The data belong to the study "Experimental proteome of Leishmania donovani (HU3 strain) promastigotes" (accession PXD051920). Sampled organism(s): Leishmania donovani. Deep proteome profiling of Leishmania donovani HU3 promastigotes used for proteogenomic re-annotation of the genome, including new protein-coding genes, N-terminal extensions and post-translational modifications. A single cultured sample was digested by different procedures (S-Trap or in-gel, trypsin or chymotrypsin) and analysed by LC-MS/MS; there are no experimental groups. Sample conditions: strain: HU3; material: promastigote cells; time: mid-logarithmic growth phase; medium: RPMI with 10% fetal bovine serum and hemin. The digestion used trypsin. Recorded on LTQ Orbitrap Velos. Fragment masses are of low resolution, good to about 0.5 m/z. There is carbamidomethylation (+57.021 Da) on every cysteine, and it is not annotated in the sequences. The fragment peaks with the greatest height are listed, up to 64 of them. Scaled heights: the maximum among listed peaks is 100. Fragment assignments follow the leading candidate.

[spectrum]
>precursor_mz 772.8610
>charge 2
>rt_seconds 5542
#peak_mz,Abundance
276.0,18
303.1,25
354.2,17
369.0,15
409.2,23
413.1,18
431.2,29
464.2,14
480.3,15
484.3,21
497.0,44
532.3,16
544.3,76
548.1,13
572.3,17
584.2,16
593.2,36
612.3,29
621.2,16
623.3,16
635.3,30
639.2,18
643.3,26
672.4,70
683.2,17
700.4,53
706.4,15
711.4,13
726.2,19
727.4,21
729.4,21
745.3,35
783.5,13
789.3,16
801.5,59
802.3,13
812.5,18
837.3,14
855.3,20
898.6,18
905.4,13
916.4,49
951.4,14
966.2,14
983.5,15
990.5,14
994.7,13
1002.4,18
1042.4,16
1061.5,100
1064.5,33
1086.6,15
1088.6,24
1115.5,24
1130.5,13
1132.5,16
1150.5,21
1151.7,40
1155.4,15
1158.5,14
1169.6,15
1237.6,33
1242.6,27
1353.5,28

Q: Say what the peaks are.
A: 303.1 y2 | 413.1 y3-H2O | 431.2 y3 | 464.2 b5-H2O | 532.3 y8(2+) | 544.3 y4 | 672.4 y5 | 726.2 b7-H2O | 801.5 y6 | 855.3 b8-H2O | 916.4 y7 | 983.5 b9-H2O | 1132.5 y9-H2O | 1150.5 y9 | 1237.6 y10 | 1242.6 b11 | 1353.5 b12-NH3

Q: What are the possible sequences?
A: GSYSSFDEQLQQR
Chance of being right: 99%
Also possible: n/a

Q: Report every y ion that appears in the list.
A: y2, y3, y4, y5, y6, y7, y8, y9 and y10.

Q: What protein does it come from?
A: Hsp90 family protein (CGC21_34810, A0A504XAA6), residues 1086 to 1098; it is shared, with other genes numbering 4.

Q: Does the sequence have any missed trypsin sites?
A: None were missed.